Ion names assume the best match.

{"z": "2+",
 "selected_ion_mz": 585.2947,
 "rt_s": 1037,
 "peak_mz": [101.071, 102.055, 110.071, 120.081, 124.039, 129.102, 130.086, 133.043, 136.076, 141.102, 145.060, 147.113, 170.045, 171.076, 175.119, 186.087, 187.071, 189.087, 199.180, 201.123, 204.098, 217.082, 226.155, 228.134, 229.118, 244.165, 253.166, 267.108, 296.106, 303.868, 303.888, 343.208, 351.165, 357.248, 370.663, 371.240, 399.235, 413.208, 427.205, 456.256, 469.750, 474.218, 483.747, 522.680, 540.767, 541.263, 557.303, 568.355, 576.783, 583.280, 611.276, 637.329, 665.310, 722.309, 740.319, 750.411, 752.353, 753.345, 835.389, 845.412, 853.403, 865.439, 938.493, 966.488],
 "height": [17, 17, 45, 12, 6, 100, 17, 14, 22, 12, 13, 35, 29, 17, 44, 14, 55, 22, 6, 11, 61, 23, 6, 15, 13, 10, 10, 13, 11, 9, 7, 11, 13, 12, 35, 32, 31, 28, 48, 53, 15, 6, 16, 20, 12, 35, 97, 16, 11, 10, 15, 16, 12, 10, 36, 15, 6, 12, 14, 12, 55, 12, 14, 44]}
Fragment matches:
204.10,y2
413.21,y7(2+)
217.08,b2
474.22,b4
611.28,b5
740.32,b6
370.66,b6(2+)
853.40,b7
427.21,b7(2+)
966.49,b8
483.75,b8(2+)
540.77,b9(2+)
186.09,y2-H2O
187.07,y2-NH3
722.31,b6-H2O
835.39,b7-H2O
189.09,a2
583.28,a5
938.49,a8
576.78,prec-NH3(2+)
102.06,Imm-E
110.07,Imm-H
Top hit: TDKEHELLNA (0.99)
Precursor error: +2.1 ppm
Intensity explained: 40%
Cleavages seen: 8 of 9
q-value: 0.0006
Taxon: Homo sapiens
Observed mass: 1168.575 Da
Residues whose order the peaks leave open: T1-D2

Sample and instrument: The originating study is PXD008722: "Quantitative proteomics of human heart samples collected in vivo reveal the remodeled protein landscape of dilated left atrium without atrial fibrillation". The biological material was derived from Homo sapiens. Sample conditions: material: right atrium biopsy; clinical group: mitral valve regurgitation; fraction: 7. The proteins were cleaved with trypsin. MS/MS on Q Exactive, fragmentation by HCD.